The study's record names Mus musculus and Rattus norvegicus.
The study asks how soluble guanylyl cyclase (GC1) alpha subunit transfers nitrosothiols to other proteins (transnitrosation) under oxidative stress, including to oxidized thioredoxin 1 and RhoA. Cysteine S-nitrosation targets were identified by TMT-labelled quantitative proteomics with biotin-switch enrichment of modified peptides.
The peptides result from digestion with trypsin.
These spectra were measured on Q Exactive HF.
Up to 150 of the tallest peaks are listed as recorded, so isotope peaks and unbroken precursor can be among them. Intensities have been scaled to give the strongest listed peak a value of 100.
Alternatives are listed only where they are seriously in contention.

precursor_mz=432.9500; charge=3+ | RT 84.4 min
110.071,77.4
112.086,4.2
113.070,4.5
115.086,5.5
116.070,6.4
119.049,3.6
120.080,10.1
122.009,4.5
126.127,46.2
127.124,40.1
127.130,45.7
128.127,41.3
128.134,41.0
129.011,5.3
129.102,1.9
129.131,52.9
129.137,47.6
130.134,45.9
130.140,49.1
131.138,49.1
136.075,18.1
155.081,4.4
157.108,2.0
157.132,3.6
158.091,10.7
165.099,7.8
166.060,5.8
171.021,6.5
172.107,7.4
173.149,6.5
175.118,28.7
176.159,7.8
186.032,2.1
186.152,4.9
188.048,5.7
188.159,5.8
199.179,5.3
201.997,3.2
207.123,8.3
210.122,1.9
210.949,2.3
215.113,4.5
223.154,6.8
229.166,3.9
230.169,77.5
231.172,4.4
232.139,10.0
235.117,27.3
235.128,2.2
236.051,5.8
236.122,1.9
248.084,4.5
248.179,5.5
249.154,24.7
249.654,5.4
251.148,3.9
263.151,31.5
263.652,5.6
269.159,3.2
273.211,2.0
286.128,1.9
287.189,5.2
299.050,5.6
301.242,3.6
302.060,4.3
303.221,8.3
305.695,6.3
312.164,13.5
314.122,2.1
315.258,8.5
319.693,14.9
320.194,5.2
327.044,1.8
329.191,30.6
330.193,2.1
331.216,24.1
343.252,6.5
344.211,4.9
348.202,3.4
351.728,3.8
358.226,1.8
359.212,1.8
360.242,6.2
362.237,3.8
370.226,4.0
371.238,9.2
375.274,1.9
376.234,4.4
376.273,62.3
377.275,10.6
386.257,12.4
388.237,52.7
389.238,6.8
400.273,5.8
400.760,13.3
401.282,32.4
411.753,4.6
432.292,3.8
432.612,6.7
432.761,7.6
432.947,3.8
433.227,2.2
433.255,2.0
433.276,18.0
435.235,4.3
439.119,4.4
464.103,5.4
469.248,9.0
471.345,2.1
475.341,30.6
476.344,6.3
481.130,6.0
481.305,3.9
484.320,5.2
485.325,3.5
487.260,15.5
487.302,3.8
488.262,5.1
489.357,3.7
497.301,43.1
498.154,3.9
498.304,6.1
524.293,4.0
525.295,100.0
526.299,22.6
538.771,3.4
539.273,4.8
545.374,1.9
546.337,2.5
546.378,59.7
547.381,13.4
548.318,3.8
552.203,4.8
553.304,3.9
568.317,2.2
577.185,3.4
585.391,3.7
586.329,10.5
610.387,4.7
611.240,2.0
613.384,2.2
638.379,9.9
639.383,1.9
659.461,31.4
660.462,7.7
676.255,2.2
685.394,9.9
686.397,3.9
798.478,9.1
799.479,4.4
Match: (+229.16)-TGHIIAVK(+229.16)
How sure: firm, 99%
PTMs: a TMT 6/10/11-plex tag on the N-terminus and a TMT 6/10/11-plex tag on K8
Molecular formula: C54[13C]8H107N13[15N]2O14
Theoretical neutral mass: 1295.8331 Da
Error: -3.8 ppm
Intensity explained: 64%
Backbone bonds with an ion: 7 of 7
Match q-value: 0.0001
Ion assignments: 110.071 (imm(H)), 126.127 (tag reporter), 127.124 (tag reporter), 127.130 (tag reporter), 128.127 (tag reporter), 128.134 (tag reporter), 129.131 (tag reporter), 129.137 (tag reporter), 130.134 (tag reporter), 130.140 (tag reporter), 131.138 (tag reporter), 223.154 (int HI-CO), 230.169 (whole tag), 231.172 (whole tag M+1), 251.148 (int HI), 263.151 (b3^2), 263.652 (b3^2 M+1), 303.221 (a1), 319.693 (b4^2), 320.194 (b4^2 M+1), 331.216 (b1), 360.242 (a2), 370.226 (b2-H2O), 376.234 (b5^2), 376.273 (y1), 377.275 (y1 M+1), 388.237 (b2), 389.238 (b2 M+1), 411.753 (b6^2), 432.947 (precursor^3), 475.341 (y2), 476.344 (y2 M+1), 497.301 (a3), 498.304 (a3 M+1), 525.295 (b3), 526.299 (b3 M+1), 546.378 (y3), 547.381 (y3 M+1), 610.387 (a4), 638.379 (b4), 639.383 (b4 M+1), 659.461 (y4), 660.462 (y4 M+1)